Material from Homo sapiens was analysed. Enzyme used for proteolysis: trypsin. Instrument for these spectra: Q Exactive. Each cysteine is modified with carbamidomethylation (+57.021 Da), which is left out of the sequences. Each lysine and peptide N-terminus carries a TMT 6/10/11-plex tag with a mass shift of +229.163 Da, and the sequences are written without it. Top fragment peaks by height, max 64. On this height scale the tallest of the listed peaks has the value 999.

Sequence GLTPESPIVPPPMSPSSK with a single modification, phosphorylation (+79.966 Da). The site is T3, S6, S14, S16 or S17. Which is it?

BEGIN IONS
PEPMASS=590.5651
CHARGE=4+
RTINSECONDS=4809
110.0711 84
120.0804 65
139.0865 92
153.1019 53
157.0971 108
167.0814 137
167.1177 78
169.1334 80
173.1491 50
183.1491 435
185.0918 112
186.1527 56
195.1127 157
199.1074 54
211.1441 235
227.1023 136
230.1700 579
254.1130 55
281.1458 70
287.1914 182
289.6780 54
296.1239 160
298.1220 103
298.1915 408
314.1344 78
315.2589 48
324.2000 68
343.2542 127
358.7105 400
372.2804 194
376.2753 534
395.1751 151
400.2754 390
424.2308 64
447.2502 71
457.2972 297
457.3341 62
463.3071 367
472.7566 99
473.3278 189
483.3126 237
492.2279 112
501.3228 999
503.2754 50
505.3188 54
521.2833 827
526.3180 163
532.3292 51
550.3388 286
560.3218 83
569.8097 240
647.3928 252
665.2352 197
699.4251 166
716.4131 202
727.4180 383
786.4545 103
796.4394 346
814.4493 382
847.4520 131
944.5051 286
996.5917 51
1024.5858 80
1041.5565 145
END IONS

Putting the modification on S14 matches y4²⁺ at 324.2000, y3 at 550.3388 and y4 at 647.3928; putting it on S16 does not. Ion(s) y2 at 463.3071, y3 at 550.3388 and y4 at 647.3928: match for S14, no match for S17. Modification at S14 explains b6 at 814.4493 and b8 at 1024.5858; modification at S6 does not. With the modification at S14, the peptide reads GLTPESPIVPPPMS(+79.97)PSSK.

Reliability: confident, 99%
Peaks accounted for: 157.10 is SP-CO internal; 167.08 is SP-H2O internal; 167.12 is PP-CO internal; 183.15 is PI-CO internal; 185.09 is SP internal; 195.11 is PP internal; 199.11 is TP internal; 211.14 is PI internal; 227.10 is PE internal; 230.17 is whole tag; 287.19 is b1; 296.12 is PES-H2O internal; 314.13 is PES internal; 324.20 is y4²⁺; 358.71 is y5-H3PO4²⁺; 372.28 is a2; 376.28 is y1; 400.28 is b2; 424.23 is y6-H3PO4²⁺; 463.31 is y2; 472.76 is y7-H3PO4²⁺; 473.33 is a3; 483.31 is b3-H2O; 501.32 is b3; 521.28 is y8-H3PO4²⁺; 532.33 is y3-H2O; 550.34 is y3; 569.81 is y9-H3PO4²⁺; 647.39 is y4; 699.43 is a5; 716.41 is y5-H3PO4; 727.42 is b5; 786.45 is a6; 796.44 is b6-H2O; 814.45 is b6; 847.45 is y6-H3PO4; 944.51 is y7-H3PO4; 996.59 is a8; 1024.59 is b8; 1041.56 is y8-H3PO4